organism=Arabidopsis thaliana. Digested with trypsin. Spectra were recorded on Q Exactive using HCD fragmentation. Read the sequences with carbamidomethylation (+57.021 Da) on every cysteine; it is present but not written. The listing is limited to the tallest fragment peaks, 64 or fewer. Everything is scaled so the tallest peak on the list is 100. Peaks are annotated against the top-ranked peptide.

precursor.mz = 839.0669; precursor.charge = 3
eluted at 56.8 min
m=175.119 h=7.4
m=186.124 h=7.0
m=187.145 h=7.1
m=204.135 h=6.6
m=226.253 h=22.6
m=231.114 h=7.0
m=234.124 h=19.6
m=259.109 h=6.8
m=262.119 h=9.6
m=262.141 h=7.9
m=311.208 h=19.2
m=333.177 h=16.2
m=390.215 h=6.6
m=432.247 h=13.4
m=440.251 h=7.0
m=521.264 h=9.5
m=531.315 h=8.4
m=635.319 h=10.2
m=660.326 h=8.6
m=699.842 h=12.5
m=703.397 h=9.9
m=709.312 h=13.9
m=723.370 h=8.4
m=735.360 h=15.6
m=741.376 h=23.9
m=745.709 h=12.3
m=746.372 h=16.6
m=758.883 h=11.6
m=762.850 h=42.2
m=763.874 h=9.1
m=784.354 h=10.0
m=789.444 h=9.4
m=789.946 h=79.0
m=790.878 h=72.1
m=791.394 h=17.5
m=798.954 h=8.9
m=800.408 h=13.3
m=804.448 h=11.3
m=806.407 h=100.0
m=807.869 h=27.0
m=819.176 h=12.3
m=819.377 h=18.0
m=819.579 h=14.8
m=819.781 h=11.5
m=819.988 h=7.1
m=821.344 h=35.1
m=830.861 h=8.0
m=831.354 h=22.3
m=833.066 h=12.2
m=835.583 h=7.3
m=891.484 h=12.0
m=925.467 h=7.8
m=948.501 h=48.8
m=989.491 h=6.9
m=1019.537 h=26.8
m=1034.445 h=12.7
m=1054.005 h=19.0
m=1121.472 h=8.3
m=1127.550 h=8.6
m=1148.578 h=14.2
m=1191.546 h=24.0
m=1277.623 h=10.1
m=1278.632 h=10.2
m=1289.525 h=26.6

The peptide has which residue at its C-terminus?
K = lysine.

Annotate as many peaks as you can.
m/z 262.14: y(2) +DK
m/z 333.18: y(3) +A
m/z 432.25: y(4) +V
m/z 531.32: y(5) +V
m/z 703.40: y(7) +TA
m/z 804.45: y(8) +T
m/z 891.48: y(9) +S
m/z 948.50: y(10) +G
m/z 1019.54: y(11) +A
m/z 1148.58: y(12) +E
m/z 1277.62: y(13) +E
m/z 746.37: y(15)²⁺ +DV
m/z 989.49: y(20)²⁺
m/z 1054.01: y(21)²⁺ +E
m/z 745.71: y(22)³⁺ +K
m/z 784.35: b(14)²⁺
m/z 311.21: b(3)-H3PO4
m/z 440.25: b(4)-H3PO4
m/z 741.38: b(7)-H3PO4
m/z 821.34: b(7)-H2O
m/z 521.26: b(10)-H3PO4²⁺
m/z 635.32: b(12)-H3PO4²⁺
m/z 699.84: b(13)-H3PO4²⁺
m/z 735.36: b(14)-H3PO4²⁺
m/z 763.87: b(15)-H3PO4²⁺
m/z 806.41: p-H3PO4³⁺
m/z 833.07: p-H2O³⁺
m/z 186.12: int. GK
m/z 1278.63: y(13) isotope

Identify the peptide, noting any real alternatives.
S[Phospho]IKEETAGKDVEEAGSTTAVVADK, 99%